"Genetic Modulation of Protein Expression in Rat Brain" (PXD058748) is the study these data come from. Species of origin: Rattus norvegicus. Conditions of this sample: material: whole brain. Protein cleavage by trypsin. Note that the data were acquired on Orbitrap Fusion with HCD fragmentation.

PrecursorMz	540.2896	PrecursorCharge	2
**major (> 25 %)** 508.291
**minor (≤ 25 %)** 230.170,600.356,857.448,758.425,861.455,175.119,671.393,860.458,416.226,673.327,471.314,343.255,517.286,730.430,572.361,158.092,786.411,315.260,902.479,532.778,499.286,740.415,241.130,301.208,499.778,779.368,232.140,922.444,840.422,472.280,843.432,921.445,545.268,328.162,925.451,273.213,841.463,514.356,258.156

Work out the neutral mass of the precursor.
1078.565 Da = 2 × (m/z − 1.00728).

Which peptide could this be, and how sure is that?
(tmt)-LQEASM(ox)R [99%]

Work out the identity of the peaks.
158.09 → y1-NH3
175.12 → y1
230.17 → cleaved tag
258.16 → y2-CH4SO
315.26 → a1
343.26 → b1
416.23 → y4-CH4SO
471.31 → b2
508.29 → p-CH4SO++
545.27 → y5-CH4SO
572.36 → a3
600.36 → b3
671.39 → b4
673.33 → y6-CH4SO
730.43 → a5
740.42 → b5-H2O
758.43 → b5
841.46 → b6-CH4SO

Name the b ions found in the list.
b1, b2, b3, b4 and b5.

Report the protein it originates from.
RAB GTPase activating protein 1-like (Rabgap1l, A0A8I6AXS5), residues 817 to 823 (not unique: other genes encoding it, 1).

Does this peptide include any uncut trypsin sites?
None.